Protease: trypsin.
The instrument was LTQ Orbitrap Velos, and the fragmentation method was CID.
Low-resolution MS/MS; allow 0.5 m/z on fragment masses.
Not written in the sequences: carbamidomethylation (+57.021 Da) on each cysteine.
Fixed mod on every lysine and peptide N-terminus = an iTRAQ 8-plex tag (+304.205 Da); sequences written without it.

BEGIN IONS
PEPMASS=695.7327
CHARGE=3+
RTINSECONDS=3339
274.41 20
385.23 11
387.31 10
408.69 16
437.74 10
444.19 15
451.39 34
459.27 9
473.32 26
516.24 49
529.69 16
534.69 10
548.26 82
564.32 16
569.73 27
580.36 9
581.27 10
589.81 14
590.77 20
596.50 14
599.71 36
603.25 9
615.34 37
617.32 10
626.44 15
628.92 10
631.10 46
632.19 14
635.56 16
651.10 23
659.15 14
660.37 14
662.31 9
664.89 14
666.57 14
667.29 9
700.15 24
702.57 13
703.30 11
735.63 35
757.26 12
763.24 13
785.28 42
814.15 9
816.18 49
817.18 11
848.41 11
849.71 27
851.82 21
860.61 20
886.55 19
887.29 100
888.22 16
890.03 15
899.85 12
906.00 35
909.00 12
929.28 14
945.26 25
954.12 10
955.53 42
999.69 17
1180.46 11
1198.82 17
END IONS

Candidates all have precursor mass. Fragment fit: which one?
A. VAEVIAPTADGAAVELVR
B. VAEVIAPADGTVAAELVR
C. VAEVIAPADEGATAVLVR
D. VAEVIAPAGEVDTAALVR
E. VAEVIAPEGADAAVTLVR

A fits best. Matched b and y ions per candidate: 13 for A, 10 for B, 9 for C, 10 for D and 8 for E.

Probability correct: 99%
Peak labels: 387.31 = y(3), 516.24 = y(4), 599.71 = y(12) 2+, 615.34 = y(5), 635.56 = y(13) 2+, 664.89 = b(11) 2+, 703.30 = b(4), 735.63 = b(13) 2+, 757.26 = y(7), 785.28 = b(14) 2+, 887.29 = b(6), 888.22 = b(6) isotope, 929.28 = y(9)